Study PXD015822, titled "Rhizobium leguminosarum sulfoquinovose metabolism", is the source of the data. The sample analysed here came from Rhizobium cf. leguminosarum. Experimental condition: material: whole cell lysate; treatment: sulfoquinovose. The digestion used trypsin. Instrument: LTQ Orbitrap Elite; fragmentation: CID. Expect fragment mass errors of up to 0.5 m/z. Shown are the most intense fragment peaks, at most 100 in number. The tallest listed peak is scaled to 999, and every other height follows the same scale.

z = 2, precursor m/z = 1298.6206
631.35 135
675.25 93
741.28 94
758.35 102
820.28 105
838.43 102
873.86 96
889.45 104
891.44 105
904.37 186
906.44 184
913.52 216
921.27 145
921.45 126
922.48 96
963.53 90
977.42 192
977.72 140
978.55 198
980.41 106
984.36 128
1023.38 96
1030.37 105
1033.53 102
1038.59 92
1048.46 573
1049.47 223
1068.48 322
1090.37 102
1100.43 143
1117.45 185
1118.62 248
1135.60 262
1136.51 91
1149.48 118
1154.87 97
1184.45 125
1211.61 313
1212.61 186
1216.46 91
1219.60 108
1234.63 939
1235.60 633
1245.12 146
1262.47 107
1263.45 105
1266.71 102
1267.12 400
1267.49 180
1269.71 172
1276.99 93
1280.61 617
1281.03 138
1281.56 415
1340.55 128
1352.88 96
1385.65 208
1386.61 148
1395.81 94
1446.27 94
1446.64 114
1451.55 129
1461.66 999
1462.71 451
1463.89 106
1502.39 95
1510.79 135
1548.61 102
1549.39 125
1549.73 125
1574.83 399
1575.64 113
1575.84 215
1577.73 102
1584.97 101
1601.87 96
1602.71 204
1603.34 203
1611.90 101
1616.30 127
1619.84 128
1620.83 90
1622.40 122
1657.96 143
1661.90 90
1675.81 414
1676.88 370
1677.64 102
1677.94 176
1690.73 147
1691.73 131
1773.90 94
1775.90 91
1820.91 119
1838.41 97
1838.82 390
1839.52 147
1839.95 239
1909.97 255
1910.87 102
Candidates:
#1 AAGFNPEAYTLYSYAAM[+15.9949]QTIAGAAK - 99%
Modifications: oxidation on M17
Error: -1.9 ppm
Share of listed intensity explained: 47%
Bond coverage: 11 of 24
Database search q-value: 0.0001
Assignments: y7 = 631.35; b8-NH3 = 741.28; b8 = 758.35; y16^2 = 838.43; y9-NH3 = 889.45; b9-NH3 = 904.37; y9 = 906.44; b9 = 921.27; y10 = 977.42; y11 = 1048.46; y11 iso1 = 1049.47; y20^2 = 1068.48; b11-H2O = 1117.45; b11 = 1135.60; b11 iso1 = 1136.51; y12 = 1211.61; y12 iso1 = 1212.61; b12-H2O = 1280.61; b13 = 1385.65; b13 iso1 = 1386.61; y14 = 1461.66; y14 iso1 = 1462.71; b14 = 1548.61; y15 = 1574.83; y15 iso1 = 1575.64; b15-NH3 = 1602.71; b15 = 1619.84; b15 iso1 = 1620.83; y16 = 1675.81; y16 iso1 = 1676.88; b16 = 1690.73; b16 iso1 = 1691.73; y17 = 1838.82; y18 = 1909.97; y18 iso1 = 1910.87